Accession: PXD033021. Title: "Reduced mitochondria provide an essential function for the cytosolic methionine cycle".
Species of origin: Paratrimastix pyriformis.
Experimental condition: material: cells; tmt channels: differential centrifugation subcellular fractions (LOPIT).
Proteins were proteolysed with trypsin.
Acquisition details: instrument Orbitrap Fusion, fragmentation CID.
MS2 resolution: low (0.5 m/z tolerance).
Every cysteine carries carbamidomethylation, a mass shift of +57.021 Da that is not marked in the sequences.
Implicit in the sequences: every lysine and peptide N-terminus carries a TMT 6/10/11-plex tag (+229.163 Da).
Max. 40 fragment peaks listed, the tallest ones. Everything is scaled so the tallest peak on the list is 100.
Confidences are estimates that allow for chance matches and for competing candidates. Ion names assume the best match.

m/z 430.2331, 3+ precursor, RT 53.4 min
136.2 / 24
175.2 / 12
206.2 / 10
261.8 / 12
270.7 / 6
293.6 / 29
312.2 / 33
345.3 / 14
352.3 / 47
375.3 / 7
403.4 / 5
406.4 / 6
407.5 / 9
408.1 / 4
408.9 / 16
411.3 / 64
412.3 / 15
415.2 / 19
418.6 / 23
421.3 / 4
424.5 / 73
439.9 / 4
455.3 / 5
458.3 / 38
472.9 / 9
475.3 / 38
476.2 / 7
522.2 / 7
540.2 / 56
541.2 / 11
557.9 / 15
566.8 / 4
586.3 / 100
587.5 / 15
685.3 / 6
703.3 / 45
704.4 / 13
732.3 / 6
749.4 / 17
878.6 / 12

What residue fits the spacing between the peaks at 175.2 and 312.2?
The gap comes to 137.0. The residue that fits is histidine (H), residue mass 137.1.

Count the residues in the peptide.
Residues: 8.

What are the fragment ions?
| m/z | ion |
|---|---|
| 586.3 | b(3) |
| 424.5 | parent-H2O+++ |
| 411.3 | y(3) |
| 540.2 | y(4) |
| 352.3 | y(5)++ |
| 703.3 | y(5) |
| 458.3 | b(2) |
| 312.2 | y(2) |
| 136.2 | immonium Y |
| 749.4 | b(4) |
| 587.5 | b(3) M+1 |
| 412.3 | y(3) M+1 |
| 557.9 | b(7)++ |
| 345.3 | b(1) |
| 704.4 | y(5) M+1 |
| 261.8 | y(4)-H2O++ |
| 175.2 | y(1) |
| 878.6 | b(5) |
| 541.2 | y(4) M+1 |
| 206.2 | y(3)++ |
| 407.5 | y(6)-H2O++ |
| 472.9 | y(7)++ |
| 375.3 | b(4)++ |
| 685.3 | y(5)-H2O |
| 270.7 | y(4)++ |
| 439.9 | b(5)++ |

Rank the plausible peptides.
DLQYEVHR (0.99)

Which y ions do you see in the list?
y1, y2, y3, y4, y5 and y7.

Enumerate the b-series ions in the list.
b1, b2, b3, b4, b5 and b7.